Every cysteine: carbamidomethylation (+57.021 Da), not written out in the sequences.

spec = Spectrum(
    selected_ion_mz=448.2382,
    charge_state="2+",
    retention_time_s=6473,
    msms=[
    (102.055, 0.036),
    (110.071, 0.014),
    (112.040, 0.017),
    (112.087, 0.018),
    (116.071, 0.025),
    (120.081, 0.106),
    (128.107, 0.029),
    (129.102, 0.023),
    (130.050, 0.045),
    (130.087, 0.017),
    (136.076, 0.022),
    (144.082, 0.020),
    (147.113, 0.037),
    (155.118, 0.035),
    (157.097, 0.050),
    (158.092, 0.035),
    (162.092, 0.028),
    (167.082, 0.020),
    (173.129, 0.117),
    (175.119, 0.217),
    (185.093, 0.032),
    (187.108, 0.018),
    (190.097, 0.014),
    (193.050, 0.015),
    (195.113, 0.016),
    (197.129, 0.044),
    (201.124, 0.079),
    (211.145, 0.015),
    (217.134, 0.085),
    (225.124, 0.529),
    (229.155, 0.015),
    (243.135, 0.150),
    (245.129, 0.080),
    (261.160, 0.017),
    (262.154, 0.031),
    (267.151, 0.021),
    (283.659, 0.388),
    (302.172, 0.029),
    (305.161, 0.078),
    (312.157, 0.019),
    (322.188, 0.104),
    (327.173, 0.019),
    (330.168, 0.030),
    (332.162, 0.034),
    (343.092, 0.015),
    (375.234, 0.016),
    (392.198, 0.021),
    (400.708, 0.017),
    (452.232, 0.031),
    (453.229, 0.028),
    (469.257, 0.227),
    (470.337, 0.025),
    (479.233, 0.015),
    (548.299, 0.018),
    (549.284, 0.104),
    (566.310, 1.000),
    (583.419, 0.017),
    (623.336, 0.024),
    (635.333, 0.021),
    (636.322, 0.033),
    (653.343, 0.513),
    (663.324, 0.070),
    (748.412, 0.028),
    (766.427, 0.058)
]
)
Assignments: y1 +R (175.119), y2 +F (322.188), y3 +F (469.257), y4 +P (566.310), y4²⁺ (283.659), y5 +S (653.343), y5²⁺ (327.173), y6 +L (766.427), b1 +(+42.01)-S (130.050), b2 +L (243.135), b3 +S (330.168), y1-NH3 (158.092), y2-NH3 (305.161), y3-NH3 (452.232), y4-H2O (548.299), y4-NH3 (549.284), y5-H2O (635.333), y5-NH3 (636.322), y6-H2O (748.412), b2-H2O (225.124), b3-H2O (312.157), a1 (102.055), a3 (302.172), SP-CO internal (157.097), SP-H2O internal (167.082), LS-CO internal (173.129), SP internal (185.093), LS internal (201.124), PF-CO internal (217.134), PF internal (245.129), SPF internal (332.162), PFF internal (392.198), SPFF internal (479.233), imm R-NH3 (112.087), imm F (120.081)
Peptide call: (+42.01)-SLSPFFR (confidence 0.99)
PTMs: acetylation on the N-terminus; Formula: C43H62N10O11; Intensity explained: 86%; Bonds covered: 6 of 6; From protein: Complex I-15 kDa (A0A8R1WEV8); Protein's organism: Bombyx mori; Order not fixed by the main ion series: none

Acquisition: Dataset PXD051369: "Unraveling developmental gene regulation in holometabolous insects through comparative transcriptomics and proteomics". The origin of the sample is Bombyx mori. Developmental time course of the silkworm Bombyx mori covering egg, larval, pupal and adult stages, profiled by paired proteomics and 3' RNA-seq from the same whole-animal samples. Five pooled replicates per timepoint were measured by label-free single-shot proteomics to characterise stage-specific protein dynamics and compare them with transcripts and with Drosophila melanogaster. Recorded for this sample: material: whole animal; time: pupa, day 3 post-pupation; stage: pupa. Digestion enzyme: trypsin. Data were collected with HCD fragmentation on Orbitrap Exploris 480.